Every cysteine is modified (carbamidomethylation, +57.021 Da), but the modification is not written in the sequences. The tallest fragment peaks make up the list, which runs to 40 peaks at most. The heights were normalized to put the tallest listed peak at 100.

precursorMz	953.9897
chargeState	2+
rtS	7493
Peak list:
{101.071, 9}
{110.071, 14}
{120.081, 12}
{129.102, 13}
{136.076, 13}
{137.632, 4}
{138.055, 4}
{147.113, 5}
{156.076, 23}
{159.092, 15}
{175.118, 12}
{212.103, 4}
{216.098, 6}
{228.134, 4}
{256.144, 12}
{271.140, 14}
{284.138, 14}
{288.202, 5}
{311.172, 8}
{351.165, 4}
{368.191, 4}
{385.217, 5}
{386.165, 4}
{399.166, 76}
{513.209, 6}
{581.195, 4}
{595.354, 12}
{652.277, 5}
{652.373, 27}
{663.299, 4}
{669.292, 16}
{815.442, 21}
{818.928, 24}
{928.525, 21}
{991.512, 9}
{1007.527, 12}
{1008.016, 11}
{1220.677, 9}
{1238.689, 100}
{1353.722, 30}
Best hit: VGNPWDPNVLYGPLHTK (99%)
PTMs: none
Chemical formula: C89H131N23O24
Calculated monoisotopic mass: 1905.9737 Da
Precursor error: -4.7 ppm
Intensity explained: 79%
Backbone bonds with an ion: 10 of 16
Taxon: Homo sapiens
Stretches of unproven order: V1-N3, P7-V9, P13-L14, H15-T16
Interpreted peaks: 147.113 (y1), 385.217 (y3), 595.354 (y5), 652.373 (y6), 815.442 (y7), 928.525 (y8), 1238.689 (y11), 1353.722 (y12), 818.928 (y14(2+)), 271.140 (b3), 368.191 (b4), 669.292 (b6), 1220.677 (y11-H2O), 351.165 (b4-NH3), 652.277 (b6-NH3), 129.102 (a2), 212.103 (NP internal), 256.144 (PW-CO internal), 284.138 (PW internal), 311.172 (PNV internal), 399.166 (PWD internal), 513.209 (NPWD internal), 110.071 (immonium H), 136.076 (immonium Y), 159.092 (immonium W)

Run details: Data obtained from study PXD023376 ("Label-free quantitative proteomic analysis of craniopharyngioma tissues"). The sample was taken from Homo sapiens. Sample conditions: material: tumor tissue; clinical group: adamantinomatous craniopharyngioma. Cleaved with trypsin. Acquired on Q Exactive Plus with HCD.